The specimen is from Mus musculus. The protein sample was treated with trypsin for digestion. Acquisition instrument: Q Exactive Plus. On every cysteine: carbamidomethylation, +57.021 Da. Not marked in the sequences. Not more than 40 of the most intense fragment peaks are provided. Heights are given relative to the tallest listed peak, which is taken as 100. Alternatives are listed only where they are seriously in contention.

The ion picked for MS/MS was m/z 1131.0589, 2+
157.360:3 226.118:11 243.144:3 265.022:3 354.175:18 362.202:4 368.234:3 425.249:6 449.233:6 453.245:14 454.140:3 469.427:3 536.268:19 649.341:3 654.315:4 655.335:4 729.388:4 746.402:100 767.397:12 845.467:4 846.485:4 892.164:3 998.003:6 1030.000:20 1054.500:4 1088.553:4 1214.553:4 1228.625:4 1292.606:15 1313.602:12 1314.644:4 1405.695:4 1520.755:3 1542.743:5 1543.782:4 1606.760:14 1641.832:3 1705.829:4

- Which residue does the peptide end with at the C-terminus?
  Lysine (K)

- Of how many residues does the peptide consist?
  Number of residues: 22.

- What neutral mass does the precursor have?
  From (m/z − 1.00728) × 2 we get 2260.103 Da.

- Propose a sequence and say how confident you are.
  TTPGAQVSNLGM[Oxidation]ENVPLSSTNK
Probability: 99%
Competing matches: none close

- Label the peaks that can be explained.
  int. PGA = 226.12 | y2-H2O = 243.14 | int. PGAQ = 354.18 | y3 = 362.20 | y4 = 449.23 | int. PGAQV = 453.25 | y5 = 536.27 | y6 = 649.34 | b7 = 655.34 | y7 = 746.40 | y8 = 845.47 | y20-CH4SO++ = 998.00 | y20++ = 1030.00 | y10 = 1088.55 | y12 = 1292.61 | y13 = 1405.70 | y15 = 1606.76 | y16-CH4SO = 1641.83 | y16 = 1705.83

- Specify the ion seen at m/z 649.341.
  What appears at m/z 649.341 is y6, namely the last 6 residues (LSSTNK), charge 1+.

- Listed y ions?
  y3, y4, y5, y6, y7, y8, y10, y12, y13, y15, y16 and y20.